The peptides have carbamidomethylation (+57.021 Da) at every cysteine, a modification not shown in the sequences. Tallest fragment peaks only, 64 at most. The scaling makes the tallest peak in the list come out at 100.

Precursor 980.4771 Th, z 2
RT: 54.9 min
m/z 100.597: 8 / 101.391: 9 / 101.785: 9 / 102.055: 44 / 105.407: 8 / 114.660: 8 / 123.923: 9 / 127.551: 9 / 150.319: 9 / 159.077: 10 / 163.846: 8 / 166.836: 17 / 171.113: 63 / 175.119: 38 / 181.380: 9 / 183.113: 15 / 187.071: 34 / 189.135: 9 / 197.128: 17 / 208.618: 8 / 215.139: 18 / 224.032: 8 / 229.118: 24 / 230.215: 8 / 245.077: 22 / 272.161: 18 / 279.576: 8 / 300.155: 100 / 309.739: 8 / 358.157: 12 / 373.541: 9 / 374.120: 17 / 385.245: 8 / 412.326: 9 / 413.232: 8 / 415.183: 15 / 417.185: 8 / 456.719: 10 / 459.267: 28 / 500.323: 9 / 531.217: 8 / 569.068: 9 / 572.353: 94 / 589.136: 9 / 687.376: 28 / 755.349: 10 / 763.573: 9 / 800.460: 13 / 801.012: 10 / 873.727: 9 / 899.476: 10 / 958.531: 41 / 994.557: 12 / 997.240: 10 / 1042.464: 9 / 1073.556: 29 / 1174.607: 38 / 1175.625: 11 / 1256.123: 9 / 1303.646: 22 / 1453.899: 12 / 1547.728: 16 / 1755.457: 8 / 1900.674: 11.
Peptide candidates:
1) IGEIDEETDSALDLGNIR, probability 0.99
Molecular formula: C81H134N22O34; Cleavages seen: 12 of 17; Protein match: U6 snRNA-associated Sm-like protein LSm8 (LSM8, O95777); Residues: 70-87; Residues whose order the peaks leave open: I1-G2, D5-E6, S10-A11, G15-I17
Peak identities:
imm. E	102.055
internal-SA	159.077
b2	171.113
y1	175.119
internal-GE	187.071
internal-ID	229.118
internal-DE	245.077
a3	272.161
b3	300.155
internal-DEE	374.120
internal-GEID	415.183
y4	459.267
y5	572.353
y6	687.376
y7	800.460
y9	958.531
y10	1073.556
y11	1174.607
y12	1303.646
y14	1547.728

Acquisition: The sample comes from Homo sapiens. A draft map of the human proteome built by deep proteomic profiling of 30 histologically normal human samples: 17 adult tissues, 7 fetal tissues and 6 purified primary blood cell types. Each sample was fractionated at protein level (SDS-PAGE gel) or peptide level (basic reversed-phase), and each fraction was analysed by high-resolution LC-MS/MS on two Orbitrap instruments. Sample conditions: clinical group: histologically normal; time: adult; material: B cells; extract: basic reversed-phase peptide fractionation; method: basic reversed-phase fractionation, LTQ Orbitrap Velos; fraction: 20. Fragmentation | HCD.